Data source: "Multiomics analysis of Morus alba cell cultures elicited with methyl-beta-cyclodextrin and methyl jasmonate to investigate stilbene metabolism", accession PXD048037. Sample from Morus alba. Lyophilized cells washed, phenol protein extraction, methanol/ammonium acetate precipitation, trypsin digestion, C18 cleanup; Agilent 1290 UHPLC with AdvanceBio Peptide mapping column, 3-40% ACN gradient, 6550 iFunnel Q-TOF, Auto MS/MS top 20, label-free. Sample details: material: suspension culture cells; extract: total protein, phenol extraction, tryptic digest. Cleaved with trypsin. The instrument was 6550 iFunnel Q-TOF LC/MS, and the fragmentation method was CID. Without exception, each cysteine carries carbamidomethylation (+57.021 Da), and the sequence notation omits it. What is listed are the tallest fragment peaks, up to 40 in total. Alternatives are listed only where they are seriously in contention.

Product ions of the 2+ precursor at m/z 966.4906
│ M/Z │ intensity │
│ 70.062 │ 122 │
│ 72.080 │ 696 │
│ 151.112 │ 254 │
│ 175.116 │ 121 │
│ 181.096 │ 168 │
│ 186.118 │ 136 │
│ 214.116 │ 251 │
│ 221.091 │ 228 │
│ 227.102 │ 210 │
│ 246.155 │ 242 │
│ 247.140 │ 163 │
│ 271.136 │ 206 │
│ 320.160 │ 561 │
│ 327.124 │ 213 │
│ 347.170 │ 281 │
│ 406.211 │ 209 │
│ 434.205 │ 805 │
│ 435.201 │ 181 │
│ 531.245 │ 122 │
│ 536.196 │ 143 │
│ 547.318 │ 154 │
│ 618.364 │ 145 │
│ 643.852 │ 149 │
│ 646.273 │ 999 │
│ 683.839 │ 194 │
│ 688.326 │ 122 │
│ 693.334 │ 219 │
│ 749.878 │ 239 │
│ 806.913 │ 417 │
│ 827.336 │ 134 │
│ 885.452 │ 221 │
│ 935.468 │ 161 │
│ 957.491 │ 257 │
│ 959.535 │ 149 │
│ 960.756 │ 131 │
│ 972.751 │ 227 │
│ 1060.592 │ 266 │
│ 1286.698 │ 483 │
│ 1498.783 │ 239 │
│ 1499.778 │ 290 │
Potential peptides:
#1 YGVNPDPETLDIASTIAR (near certain, 99%)
Modified residues: none | Precursor error: +1.6 ppm | Bond coverage: 10 of 17 | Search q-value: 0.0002 | Measured neutral mass: 1930.967 Da
Annotation: y1 175.12, y2 246.16, y5 547.32, y6 618.36, y9 959.54, y10 1060.59, y12 1286.70, y12 2+ 643.85, y14 1498.78, y14 2+ 749.88, y15 2+ 806.91, b2 221.09, b3 320.16, b4 434.21, b6 646.27, a4 406.21, precursor-H2O 2+ 957.49, int. VN 214.12, int. PE 227.10, immonium V 72.08, y14 isotope 1499.78